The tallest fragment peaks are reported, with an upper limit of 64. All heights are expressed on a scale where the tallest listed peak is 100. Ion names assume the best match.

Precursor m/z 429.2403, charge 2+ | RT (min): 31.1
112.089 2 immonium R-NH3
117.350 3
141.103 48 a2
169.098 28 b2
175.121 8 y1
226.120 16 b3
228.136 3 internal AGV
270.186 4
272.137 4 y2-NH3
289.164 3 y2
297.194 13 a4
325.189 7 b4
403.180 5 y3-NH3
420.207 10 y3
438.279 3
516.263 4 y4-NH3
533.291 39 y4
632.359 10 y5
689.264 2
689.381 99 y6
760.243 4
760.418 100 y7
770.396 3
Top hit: PAGVIMNR
ID confidence: firm
PTMs: none
Formula: C36H64N12O10S
Theoretical neutral mass: 856.4589 Da
Mass error: +8.3 ppm
Explained intensity: 96%
Residues whose order the peaks leave open: none

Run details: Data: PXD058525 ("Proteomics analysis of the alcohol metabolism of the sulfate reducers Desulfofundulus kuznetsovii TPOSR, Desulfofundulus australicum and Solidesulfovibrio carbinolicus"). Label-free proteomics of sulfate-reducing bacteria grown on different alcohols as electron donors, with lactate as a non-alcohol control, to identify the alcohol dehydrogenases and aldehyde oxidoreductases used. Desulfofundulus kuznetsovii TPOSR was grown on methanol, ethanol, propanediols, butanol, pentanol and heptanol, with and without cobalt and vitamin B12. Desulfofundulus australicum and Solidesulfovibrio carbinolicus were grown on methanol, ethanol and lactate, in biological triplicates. Recorded for this sample: material: cells; genotype: wild type; treatment: electron donor: ethanol; dose: 20 mM; medium: sulfate basal medium with cobalt and vitamin B12; time: mid-exponential phase. The proteins underwent trypsin digestion. The instrument in this experiment was Orbitrap Exploris 480; ions were fragmented by HCD.